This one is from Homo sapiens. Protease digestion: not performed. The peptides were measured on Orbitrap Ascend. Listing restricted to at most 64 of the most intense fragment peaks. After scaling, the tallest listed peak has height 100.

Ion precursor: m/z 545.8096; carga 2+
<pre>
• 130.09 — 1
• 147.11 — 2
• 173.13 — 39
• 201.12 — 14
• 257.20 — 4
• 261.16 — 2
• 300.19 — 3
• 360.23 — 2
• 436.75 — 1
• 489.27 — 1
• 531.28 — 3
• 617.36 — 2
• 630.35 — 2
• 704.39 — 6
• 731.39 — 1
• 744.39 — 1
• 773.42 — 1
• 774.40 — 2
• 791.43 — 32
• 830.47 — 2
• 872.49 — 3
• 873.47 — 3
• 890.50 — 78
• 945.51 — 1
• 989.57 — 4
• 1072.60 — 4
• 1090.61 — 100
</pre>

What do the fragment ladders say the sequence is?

The precursor, m/z 545.8096 with charge state 2+, has neutral mass 1089.605 Da.

Starting from water plus a proton (19.018), the y series reads from the C-terminus:
y1 147.11: +128.09 = K
y2 261.16: +114.05 = N
y3 360.23: +99.07 = V
y4 489.27: +129.04 = E
y5 617.36: +128.09 = K
y6 704.39: +87.03 = S
y7 791.43: +87.04 = S
y8 890.50: +99.07 = V
y9 989.57: +99.07 = V
MH+ exceeds the last y ion by 101.04, corresponding to T

Stepping through the b ions from the N-terminus, beginning from a proton (1.007):
b2 201.12: +200.11 = perhaps L/I + S, or T + V (order unknown)
b3 300.19: +99.07 = V
b 731.39: +431.20 = a gap (residues unknown)
b 830.47: +99.08 = V
Final b -> MH+ less water: 242.13 = perhaps E + L/I, or K + N (order unknown)

Peptide match TVVSSKEVNK; calc. mass 1089.603 Da.

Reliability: firm, 99%
Fragment ions: 130.09 y1-NH3 | 147.11 y1 | 173.13 a2 | 201.12 b2 | 261.16 y2 | 300.19 b3 | 360.23 y3 | 436.75 y8-H2O^2 | 489.27 y4 | 617.36 y5 | 704.39 y6 | 731.39 b7 | 773.42 y7-H2O | 774.40 y7-NH3 | 791.43 y7 | 830.47 b8 | 872.49 y8-H2O | 873.47 y8-NH3 | 890.50 y8 | 989.57 y9 | 1090.61 p